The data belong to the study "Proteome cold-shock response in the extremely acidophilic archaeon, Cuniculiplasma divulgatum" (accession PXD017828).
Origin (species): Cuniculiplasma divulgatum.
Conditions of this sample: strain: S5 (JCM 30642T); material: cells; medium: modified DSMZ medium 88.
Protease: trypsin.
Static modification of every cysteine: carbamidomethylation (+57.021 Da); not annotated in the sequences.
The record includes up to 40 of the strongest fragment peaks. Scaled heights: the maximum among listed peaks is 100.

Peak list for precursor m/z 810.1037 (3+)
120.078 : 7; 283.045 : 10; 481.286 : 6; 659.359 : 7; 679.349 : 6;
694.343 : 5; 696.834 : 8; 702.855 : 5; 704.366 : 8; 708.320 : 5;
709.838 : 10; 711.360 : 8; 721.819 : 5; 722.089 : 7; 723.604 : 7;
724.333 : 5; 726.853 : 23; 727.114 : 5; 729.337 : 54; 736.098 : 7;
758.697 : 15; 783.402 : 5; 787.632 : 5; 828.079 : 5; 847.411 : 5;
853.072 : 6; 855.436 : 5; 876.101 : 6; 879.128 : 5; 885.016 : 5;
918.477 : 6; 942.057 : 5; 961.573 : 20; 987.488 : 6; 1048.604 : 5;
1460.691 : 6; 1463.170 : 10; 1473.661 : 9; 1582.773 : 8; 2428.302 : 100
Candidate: VDLVDHIASTISESPVTAFVSIK (uncertain)
Observed mass: 2427.289 Da
Fragment assignments: y9²⁺ 481.286; b6 679.349; b18²⁺ 918.477; y9 961.573; y10 1048.604; precursor 2428.302